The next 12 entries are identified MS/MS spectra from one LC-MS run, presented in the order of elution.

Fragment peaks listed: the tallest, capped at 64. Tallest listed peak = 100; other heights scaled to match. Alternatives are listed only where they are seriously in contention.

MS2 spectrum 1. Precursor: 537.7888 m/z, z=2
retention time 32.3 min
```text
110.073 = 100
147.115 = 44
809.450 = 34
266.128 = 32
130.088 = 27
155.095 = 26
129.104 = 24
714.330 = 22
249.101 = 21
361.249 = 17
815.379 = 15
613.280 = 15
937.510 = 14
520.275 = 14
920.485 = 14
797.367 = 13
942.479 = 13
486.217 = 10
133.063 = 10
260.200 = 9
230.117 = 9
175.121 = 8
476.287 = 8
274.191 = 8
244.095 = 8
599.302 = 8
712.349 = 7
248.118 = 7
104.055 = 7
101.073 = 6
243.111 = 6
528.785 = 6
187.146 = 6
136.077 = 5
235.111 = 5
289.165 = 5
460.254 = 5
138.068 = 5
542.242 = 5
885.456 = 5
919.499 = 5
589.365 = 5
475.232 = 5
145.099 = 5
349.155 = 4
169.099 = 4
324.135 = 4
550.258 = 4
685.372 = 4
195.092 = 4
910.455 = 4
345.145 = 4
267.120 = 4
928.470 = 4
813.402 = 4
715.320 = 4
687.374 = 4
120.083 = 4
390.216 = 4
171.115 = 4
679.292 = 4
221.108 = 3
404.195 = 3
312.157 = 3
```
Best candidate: HQGYIDTIK
Match probability: 0.99
Precursor mass error: +11.6 ppm
Intensity explained: 65%
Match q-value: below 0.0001
What each peak is: y1 +K at 147.115, y2 +I at 260.200, y3 +T at 361.249, y5 +ID at 589.365, y7 +GY at 809.450, y8 +Q at 937.510, b2 +HQ at 266.128, b4 +GY at 486.217, b5 +I at 599.302, b6 +D at 714.330, b7 +T at 815.379, b8 +I at 928.470, y1-H2O at 129.104, y1-NH3 at 130.088, y8-H2O at 919.499, y8-NH3 at 920.485, y8-H2O^2 at 460.254, b2-H2O at 248.118, b2-NH3 at 249.101, b6-NH3^2 at 349.155, b7-H2O at 797.367, b8-H2O at 910.455, precursor-H2O^2 at 528.785, immonium Q at 101.073, immonium H at 110.073, immonium Y at 136.077

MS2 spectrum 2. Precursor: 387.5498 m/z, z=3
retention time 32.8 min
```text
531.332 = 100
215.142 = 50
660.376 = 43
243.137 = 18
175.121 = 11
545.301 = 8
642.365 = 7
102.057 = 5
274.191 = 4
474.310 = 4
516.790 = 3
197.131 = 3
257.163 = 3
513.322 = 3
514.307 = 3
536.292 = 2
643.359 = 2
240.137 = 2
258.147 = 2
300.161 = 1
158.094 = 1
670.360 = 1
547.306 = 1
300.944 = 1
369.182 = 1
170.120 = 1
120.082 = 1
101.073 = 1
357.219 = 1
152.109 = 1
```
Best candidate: AGSIREPQFR
Match probability: 0.90
Precursor mass error: +15.3 ppm
Intensity explained: 10%
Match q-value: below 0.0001
What each peak is: y1 +R at 175.121, y4 +PQF at 547.306, y8^2 at 516.790, y9^2 +G at 545.301, y1-NH3 at 158.094, y9-H2O^2 at 536.292, a2 at 101.073, immonium F at 120.082

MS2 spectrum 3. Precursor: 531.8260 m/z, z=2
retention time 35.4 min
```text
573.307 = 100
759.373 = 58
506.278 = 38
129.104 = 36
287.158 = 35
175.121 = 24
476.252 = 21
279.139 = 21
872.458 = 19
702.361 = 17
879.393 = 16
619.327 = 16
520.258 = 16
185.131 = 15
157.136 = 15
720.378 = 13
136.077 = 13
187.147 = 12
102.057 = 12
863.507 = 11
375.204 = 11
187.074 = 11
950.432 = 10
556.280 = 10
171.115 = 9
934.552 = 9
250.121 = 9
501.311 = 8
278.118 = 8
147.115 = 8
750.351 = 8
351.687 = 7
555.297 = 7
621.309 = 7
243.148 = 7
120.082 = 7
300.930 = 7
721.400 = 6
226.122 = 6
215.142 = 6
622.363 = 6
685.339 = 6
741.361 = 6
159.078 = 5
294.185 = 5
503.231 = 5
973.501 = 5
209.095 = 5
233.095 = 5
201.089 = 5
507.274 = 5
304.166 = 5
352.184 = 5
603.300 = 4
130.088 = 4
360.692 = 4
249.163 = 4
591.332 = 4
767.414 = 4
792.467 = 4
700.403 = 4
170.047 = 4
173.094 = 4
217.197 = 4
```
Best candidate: KAAAVSVAAFK
Match probability: 0.90
Precursor mass error: +13.3 ppm
Intensity explained: 12%
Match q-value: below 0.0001
What each peak is: y1 +K at 147.115, y2 +F at 294.185, y6 at 622.363, y8 +AV at 792.467, y9 +A at 863.507, y10 +A at 934.552, y1-H2O at 129.104, y1-NH3 at 130.088, immonium F at 120.082
Probable co-eluting peptide: LAEEDPSFR/2 at m/z 532.26, with y1 at 175.121, b2 at 185.131, y4 at 506.278, y5 at 621.309, y6 at 750.351, y7 at 879.393, y8 at 950.432

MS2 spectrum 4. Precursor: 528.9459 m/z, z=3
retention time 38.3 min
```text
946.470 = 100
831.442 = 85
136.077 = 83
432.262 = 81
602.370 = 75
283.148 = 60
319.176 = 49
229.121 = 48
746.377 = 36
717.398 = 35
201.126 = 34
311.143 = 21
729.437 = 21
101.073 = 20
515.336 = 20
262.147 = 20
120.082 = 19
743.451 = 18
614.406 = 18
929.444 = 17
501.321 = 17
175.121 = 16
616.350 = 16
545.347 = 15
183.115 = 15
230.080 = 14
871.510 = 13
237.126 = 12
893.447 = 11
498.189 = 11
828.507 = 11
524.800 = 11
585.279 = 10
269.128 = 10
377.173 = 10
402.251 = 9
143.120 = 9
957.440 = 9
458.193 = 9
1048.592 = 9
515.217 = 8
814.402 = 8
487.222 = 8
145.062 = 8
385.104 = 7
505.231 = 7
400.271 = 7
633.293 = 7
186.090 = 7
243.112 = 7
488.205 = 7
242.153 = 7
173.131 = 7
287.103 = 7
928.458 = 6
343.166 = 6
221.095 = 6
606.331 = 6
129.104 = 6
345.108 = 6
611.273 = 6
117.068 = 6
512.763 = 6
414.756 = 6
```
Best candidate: GSQTYGYVLDTPKR
Match probability: 0.99
Precursor mass error: +13.5 ppm
Intensity explained: 19%
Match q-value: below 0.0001
What each peak is: y1 +R at 175.121, y3 +PK at 400.271, y4 +T at 501.321, y5 +D at 616.350, y6 +L at 729.437, y7 +V at 828.507, y7^2 at 414.756, y9 +GY at 1048.592, y9^2 at 524.800, y10^2 +Y at 606.331, b2 +GS at 145.062, a2 at 117.068, immonium Q at 101.073, immonium Y at 136.077
Probable co-eluting peptide: ANGAEVLINR/2 at m/z 528.80, with b2 at 186.090, b3 at 243.112, y3 at 402.251, y4 at 515.336, y5 at 614.406, y6 at 743.451, y8 at 871.510

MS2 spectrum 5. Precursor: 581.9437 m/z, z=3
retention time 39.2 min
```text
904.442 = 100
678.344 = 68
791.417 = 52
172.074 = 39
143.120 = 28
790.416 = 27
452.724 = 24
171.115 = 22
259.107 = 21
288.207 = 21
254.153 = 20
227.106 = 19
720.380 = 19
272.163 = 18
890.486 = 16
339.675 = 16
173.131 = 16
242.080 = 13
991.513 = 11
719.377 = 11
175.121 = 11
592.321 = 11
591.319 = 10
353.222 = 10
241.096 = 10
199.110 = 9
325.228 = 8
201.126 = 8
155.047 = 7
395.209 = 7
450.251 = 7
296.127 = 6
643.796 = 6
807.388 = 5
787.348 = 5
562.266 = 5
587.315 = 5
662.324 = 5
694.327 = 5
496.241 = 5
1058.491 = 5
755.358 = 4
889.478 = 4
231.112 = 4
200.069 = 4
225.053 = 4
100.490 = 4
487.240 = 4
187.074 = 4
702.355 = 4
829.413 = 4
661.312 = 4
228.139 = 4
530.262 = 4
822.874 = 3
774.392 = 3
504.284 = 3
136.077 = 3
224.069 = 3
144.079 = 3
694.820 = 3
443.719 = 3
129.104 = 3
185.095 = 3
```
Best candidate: VAGETYFM(ox)NQHGFAR
Match probability: 0.90
Precursor mass error: +14.8 ppm
Intensity explained: 15%
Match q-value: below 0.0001
What each peak is: y1 +R at 175.121, y4 +GFA at 450.251, y5 +H at 587.315, y7 +NQ at 829.413, y9^2 +FM(ox) at 562.266, y10^2 +Y at 643.796, y11^2 +T at 694.327, y13^2 +GE at 787.348, y14^2 +A at 822.874, b2 +VA at 171.115, b3 +G at 228.139, y9-CH4SO^2 at 530.262, y11-CH4SO^2 at 662.324, y13-CH4SO^2 at 755.358, a2 at 143.120, immonium Y at 136.077
Probable co-eluting peptide: GLTVAQSTDLR/2 at m/z 580.83, with b3 at 272.163, y2 at 288.207, y4 at 504.284, y5 at 591.319, y6 at 719.377, y7 at 790.416

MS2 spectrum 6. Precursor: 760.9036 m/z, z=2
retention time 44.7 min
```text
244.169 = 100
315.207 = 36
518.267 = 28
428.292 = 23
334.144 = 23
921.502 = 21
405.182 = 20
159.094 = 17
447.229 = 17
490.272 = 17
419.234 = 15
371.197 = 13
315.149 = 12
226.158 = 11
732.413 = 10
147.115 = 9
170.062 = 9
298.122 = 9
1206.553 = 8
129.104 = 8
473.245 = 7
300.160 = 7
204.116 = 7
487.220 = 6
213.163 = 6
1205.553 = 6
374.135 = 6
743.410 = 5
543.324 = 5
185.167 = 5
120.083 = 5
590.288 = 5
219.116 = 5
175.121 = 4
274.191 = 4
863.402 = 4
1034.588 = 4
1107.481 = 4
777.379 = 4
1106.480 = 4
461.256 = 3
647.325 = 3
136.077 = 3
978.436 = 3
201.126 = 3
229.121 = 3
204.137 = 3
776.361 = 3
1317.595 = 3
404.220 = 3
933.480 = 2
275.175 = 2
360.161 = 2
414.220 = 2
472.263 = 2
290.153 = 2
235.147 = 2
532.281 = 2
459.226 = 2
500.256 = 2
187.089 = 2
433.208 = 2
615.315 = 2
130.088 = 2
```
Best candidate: DSGNILPGHGGILDR
Match probability: 0.90
Precursor mass error: +12.1 ppm
Intensity explained: 9%
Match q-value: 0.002
What each peak is: y1 +R at 175.121, y2 +D at 290.153, y9 at 921.502, y9^2 at 461.256, y10 +L at 1034.588, b4 at 374.135, b5 +I at 487.220, a5 at 459.226

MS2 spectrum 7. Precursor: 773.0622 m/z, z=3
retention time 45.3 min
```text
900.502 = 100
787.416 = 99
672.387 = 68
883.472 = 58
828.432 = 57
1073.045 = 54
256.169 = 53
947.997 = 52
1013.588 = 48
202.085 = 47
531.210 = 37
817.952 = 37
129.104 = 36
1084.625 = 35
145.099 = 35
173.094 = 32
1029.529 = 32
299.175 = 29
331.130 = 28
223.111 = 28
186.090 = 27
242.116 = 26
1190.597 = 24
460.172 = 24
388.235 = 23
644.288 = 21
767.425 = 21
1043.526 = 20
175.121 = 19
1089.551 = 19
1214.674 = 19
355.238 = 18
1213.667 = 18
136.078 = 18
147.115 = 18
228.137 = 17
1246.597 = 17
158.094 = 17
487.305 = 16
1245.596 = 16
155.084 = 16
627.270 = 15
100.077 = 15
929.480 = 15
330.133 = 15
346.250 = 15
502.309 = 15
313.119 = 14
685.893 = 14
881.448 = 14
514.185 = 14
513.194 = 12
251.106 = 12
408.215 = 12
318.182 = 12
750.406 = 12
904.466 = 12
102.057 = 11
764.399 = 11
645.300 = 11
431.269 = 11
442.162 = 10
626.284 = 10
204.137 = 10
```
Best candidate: ATSYEMTYIVRPDLESDAKK
Match probability: 0.90
Precursor mass error: +14.7 ppm
Intensity explained: 28%
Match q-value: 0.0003
What each peak is: y1 +K at 147.115, y3 +AK at 346.250, y12^2 at 685.893, y13^2 +Y at 767.425, y14^2 +T at 817.952, y15^2 +M at 883.472, y16^2 +E at 947.997, y17^2 +Y at 1029.529, y18^2 +S at 1073.045, b2 +AT at 173.094, y1-H2O at 129.104, b2-H2O at 155.084, b3-H2O at 242.116, a2 at 145.099, immonium E at 102.057, immonium Y at 136.078
Probable co-eluting peptide: NSEEALLDGQVNVR/2 at m/z 772.40, with y1 at 175.121, b2 at 202.085, b3 at 331.130, y3 at 388.235, b4 at 460.172, y4 at 487.305, b5 at 531.210, y6 at 672.387, y7 at 787.416, y8 at 900.502, y9 at 1013.588, y10 at 1084.625, y11 at 1213.667

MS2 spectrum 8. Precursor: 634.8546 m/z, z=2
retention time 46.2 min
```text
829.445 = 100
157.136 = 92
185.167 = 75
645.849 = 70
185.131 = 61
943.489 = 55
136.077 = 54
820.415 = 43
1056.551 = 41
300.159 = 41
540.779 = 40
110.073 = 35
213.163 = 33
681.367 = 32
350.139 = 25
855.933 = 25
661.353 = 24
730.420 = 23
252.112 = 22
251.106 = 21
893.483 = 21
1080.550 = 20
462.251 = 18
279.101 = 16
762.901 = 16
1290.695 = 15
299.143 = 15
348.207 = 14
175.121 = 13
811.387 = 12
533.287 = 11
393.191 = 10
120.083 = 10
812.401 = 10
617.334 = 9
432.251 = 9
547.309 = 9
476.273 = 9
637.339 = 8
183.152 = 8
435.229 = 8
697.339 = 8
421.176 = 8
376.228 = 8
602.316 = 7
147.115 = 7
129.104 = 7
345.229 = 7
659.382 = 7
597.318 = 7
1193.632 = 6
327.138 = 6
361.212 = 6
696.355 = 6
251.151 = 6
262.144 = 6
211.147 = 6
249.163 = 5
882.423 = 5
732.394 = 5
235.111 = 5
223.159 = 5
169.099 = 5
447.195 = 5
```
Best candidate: VIYYANLAVDK
Match probability: 0.99
Precursor mass error: +10.6 ppm
Intensity explained: 22%
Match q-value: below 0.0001
What each peak is: y1 +K at 147.115, y2 +D at 262.144, y3 +V at 361.212, y4 +A at 432.251, y6 +NL at 659.382, y7 +A at 730.420, y8 +Y at 893.483, y9 +Y at 1056.551, b2 +VI at 213.163, b3 +Y at 376.228, y1-H2O at 129.104, a2 at 185.167, immonium Y at 136.077

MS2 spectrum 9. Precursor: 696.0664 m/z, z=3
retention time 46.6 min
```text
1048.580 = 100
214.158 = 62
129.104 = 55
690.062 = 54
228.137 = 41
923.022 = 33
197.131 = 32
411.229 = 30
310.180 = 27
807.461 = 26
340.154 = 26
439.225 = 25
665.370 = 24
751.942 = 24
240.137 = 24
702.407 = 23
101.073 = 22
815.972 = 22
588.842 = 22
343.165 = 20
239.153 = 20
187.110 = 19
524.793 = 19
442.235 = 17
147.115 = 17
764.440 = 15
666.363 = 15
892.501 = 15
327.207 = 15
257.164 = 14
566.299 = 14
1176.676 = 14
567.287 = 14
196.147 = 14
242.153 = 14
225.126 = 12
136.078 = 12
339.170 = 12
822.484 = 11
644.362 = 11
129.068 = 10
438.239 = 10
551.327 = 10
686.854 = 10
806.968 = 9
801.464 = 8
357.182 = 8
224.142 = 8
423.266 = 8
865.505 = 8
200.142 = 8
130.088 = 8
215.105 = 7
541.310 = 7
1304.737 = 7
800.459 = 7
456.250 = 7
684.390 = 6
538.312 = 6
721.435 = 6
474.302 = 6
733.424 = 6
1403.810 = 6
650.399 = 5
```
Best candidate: QIDVQVVQKPETAVQLYK
Match probability: 0.99
Precursor mass error: +14.5 ppm
Intensity explained: 83%
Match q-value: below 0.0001
What each peak is: y1 +K at 147.115, y2 +Y at 310.180, y3 +L at 423.266, y4 +Q at 551.327, y5 +V at 650.399, y6 +A at 721.435, y7 +T at 822.484, y9 +PE at 1048.580, y9^2 at 524.793, y10 +K at 1176.676, y10^2 at 588.842, y11 +Q at 1304.737, y12 +V at 1403.810, y12^2 at 702.407, y13^2 +V at 751.942, y14^2 +Q at 815.972, y15^2 +V at 865.505, y16^2 +D at 923.022, b2 +QI at 242.153, b3 +D at 357.182, b4 +V at 456.250, y1-H2O at 129.104, y1-NH3 at 130.088, y11-NH3^2 at 644.362, y14-H2O^2 at 806.968, y14-NH3^2 at 807.461, b2-H2O at 224.142, b2-NH3 at 225.126, b3-H2O at 339.170, b3-NH3 at 340.154, b4-H2O at 438.239, b4-NH3 at 439.225, b5-H2O at 566.299, b5-NH3 at 567.287, b6-H2O at 665.370, b7-H2O at 764.440, b8-H2O at 892.501, a1 at 101.073, a2 at 214.158, precursor-H2O^3 at 690.062, DV-CO internal at 187.110, VQ-CO internal at 200.142, DV internal at 215.105, VQ internal at 228.137, QK internal at 257.164, VQV internal at 327.207, DVQ internal at 343.165, DVQV internal at 442.235, immonium Y at 136.078

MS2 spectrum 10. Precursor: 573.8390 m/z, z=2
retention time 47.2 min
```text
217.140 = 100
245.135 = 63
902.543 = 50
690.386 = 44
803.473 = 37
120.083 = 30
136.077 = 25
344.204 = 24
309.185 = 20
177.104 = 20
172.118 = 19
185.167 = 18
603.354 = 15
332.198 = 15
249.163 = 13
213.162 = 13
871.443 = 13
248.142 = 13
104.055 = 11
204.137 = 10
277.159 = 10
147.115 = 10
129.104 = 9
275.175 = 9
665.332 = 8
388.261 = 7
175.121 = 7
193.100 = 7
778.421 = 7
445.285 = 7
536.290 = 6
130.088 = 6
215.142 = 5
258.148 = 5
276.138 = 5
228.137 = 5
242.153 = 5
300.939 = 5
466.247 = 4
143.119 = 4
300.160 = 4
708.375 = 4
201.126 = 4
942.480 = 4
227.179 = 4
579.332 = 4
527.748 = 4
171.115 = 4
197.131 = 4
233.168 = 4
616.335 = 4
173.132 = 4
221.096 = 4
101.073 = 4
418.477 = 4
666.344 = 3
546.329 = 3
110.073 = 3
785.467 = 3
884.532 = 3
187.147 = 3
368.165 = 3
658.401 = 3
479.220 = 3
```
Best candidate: MIVLSGTIGAGK
Match probability: 0.99
Precursor mass error: +13.6 ppm
Intensity explained: 63%
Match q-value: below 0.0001
What each peak is: y1 +K at 147.115, y2 +G at 204.137, y3 +A at 275.175, y4 +G at 332.198, y5 +I at 445.285, y6 +T at 546.329, y7 +G at 603.354, y8 +S at 690.386, y9 +L at 803.473, y10 +V at 902.543, b2 +MI at 245.135, b3 +V at 344.204, y1-H2O at 129.104, y1-NH3 at 130.088, y3-NH3 at 258.148, y9-H2O at 785.467, y10-H2O at 884.532, a2 at 217.140, IG-CO internal at 143.119, IG internal at 171.115, LS-CO internal at 173.132, IV-CO internal at 185.167, TI-CO internal at 187.147, TI-H2O internal at 197.131, LS internal at 201.126, IV internal at 213.162, TI internal at 215.142, IGA internal at 242.153, immonium M at 104.055

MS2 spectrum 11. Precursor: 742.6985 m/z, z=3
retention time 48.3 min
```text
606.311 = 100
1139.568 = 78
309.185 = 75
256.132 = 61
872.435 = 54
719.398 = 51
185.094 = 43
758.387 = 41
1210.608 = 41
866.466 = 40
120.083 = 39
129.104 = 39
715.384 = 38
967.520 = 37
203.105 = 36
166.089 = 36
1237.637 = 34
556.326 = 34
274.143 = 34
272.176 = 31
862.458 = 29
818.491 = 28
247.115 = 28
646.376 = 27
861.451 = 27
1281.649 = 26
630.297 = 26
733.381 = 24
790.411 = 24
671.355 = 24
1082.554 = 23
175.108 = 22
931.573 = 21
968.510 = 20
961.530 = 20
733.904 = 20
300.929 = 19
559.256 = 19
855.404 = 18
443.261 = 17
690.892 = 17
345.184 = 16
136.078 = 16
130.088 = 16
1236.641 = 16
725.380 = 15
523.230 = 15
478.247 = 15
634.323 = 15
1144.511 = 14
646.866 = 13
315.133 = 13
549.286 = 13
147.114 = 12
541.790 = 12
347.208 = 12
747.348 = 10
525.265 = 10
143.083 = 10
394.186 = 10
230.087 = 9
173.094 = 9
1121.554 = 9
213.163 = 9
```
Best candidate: LKDFSMSYDGPLNSDGNIPR
Match probability: 0.90
Precursor mass error: +14.1 ppm
Intensity explained: 19%
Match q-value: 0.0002
What each peak is: y2 +PR at 272.176, y5 +GNI at 556.326, y6 +D at 671.355, y7 +S at 758.387, y8 +N at 872.435, y10^2 +PL at 541.790, b10 at 1144.511, y8-NH3 at 855.404, y9-H2O at 967.520, immonium F at 120.083, immonium Y at 136.078

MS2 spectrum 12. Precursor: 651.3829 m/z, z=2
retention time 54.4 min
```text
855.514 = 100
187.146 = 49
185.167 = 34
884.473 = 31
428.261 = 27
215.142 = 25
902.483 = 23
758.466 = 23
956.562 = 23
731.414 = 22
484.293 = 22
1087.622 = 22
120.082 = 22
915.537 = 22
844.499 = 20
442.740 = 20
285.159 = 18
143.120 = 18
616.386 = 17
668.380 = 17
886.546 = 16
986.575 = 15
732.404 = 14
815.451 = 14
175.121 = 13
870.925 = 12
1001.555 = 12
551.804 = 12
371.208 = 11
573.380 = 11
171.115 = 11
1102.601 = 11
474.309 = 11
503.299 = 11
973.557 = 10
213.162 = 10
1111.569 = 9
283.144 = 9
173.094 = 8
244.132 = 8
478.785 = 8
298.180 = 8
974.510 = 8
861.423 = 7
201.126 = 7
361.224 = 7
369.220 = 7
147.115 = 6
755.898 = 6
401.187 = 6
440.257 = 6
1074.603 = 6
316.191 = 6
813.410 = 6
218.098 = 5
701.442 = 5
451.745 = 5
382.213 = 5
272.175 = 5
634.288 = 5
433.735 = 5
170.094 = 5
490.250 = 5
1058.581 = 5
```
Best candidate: TLTAALDLSLQR
Match probability: 0.99
Precursor mass error: +12.4 ppm
Intensity explained: 27%
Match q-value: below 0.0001
What each peak is: y1 +R at 175.121, y4 +SLQ at 503.299, y5 +L at 616.386, y6 +D at 731.414, y7 +L at 844.499, y8 +A at 915.537, y9 +A at 986.575, y10 +T at 1087.622, b2 +TL at 215.142, b3 +T at 316.191, b3-H2O at 298.180, b4-H2O at 369.220, b5-H2O at 440.257, a2 at 187.146, TAA internal at 244.132

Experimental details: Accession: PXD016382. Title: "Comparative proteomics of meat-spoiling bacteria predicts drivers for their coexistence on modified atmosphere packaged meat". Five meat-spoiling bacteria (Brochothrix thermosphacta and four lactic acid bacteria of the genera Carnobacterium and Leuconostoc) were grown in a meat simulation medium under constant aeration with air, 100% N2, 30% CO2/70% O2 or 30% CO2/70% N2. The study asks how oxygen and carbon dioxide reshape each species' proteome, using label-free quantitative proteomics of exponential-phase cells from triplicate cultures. Sample conditions: material: bacterial cells; medium: meat simulation medium; time: exponential growth phase. The peptides result from digestion with trypsin. Tandem mass spectra were obtained on Q Exactive HF-X by means of HCD fragmentation.